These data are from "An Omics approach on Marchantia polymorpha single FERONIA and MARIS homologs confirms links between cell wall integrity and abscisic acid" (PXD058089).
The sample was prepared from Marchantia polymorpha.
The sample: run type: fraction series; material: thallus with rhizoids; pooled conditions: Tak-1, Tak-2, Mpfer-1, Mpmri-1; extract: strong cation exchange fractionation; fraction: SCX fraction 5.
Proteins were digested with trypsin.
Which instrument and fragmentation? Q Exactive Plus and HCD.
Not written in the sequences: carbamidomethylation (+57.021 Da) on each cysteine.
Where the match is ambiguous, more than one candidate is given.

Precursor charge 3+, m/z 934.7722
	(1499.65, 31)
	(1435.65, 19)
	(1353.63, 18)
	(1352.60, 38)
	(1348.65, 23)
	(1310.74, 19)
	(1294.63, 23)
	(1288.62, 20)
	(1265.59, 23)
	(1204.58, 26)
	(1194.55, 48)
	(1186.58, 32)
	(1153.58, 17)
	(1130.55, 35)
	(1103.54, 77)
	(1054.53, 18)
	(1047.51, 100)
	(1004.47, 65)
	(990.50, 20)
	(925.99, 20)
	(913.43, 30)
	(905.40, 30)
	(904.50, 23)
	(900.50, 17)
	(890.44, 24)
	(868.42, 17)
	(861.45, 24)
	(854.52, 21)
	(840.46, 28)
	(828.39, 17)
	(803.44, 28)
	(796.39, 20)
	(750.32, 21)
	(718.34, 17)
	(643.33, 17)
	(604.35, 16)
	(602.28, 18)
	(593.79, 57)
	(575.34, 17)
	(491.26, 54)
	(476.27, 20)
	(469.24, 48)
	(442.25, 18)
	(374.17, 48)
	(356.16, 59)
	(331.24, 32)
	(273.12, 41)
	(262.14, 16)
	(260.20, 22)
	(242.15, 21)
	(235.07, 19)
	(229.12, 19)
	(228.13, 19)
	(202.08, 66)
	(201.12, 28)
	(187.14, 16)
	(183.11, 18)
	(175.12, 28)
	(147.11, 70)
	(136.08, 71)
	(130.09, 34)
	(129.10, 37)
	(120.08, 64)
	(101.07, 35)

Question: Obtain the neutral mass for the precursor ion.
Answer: Neutral mass = 3 × (m/z − 1.00728) = 2801.295 Da.

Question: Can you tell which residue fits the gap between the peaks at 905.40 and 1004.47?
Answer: Gap 99.07: valine (V), residue mass 99.07.

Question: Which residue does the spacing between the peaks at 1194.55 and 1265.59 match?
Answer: The gap is 71.04, which matches alanine (A), residue mass 71.04.

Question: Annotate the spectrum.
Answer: y1 +K (147.11), y2 +L (260.20), y3 +A (331.24), y4 +C (491.26), y5 +I (604.35), y7 +EQ (861.45), y8 +E (990.50), y9 +G (1047.51), y10 +M[Oxidation] (1194.55), y11 +A (1265.59), y12 +S (1352.60), y13 +M[Oxidation] (1499.65), y13++ (750.32), b9 (905.40), b10 +V (1004.47), b11 +V (1103.54), b12 +T (1204.58), y1-H2O (129.10), y1-NH3 (130.09), y10-CH4SO (1130.55), y12-CH4SO (1288.62), y13-CH4SO (1435.65), b12-H2O (1186.58), b12-H2O++ (593.79), b13-H2O++ (643.33), precursor-CH4SO+++ (913.43), internal VT-H2O (183.11), internal VT (201.12), internal DL (229.12), internal M[Oxidation]S (235.07), internal QI (242.15), Q immonium (101.07), F immonium (120.08)

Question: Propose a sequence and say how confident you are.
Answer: DGFGDGKDLVVTVM[Oxidation]SAM[Oxidation]GEEQICALK (confidence 99%)

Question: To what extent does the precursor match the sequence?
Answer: Against the calculated m/z of 934.7713, the error is +0.9 ppm.

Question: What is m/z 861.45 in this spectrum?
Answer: The ion y7 accounts for m/z 861.45: the last 7 residues (EQICALK), charge 1+.

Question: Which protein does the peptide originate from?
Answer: Translation initiation factor 5A C-terminal domain-containing protein (AXG93_2402s1310, A0A176VUV1), residues 301 to 326; number of other genes with the same peptide: 1.